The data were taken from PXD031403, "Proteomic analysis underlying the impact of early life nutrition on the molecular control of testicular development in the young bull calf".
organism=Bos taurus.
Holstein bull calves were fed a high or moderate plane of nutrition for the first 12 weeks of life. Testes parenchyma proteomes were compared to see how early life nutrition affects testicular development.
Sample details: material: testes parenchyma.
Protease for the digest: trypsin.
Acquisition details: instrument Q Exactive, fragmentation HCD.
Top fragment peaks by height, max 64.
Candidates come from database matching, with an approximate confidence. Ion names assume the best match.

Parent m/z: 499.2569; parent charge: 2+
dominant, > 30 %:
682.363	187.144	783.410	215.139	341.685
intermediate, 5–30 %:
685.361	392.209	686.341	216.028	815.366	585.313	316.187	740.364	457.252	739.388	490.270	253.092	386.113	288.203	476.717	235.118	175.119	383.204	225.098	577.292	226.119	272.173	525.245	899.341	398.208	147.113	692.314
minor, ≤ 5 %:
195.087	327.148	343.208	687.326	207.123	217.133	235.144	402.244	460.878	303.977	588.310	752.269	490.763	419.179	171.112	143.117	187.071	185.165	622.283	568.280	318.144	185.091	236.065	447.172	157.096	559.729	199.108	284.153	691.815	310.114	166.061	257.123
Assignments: y7 at 685.36; y1 at 175.12; y8-H2O++ at 398.21; y4 at 402.24; y6 at 588.31; b2 at 185.09; a2 at 157.10
Putative IDs: {"SPQPGELGGR": "90%"}
Calculated monoisotopic mass: 996.4989 Da | Protein: Peptide-N(4)-(N-acetyl-beta-glucosaminyl)asparagine amidase (NGLY1, E1BKB2) | Residues: 452-461 | Neutral mass: 996.499 Da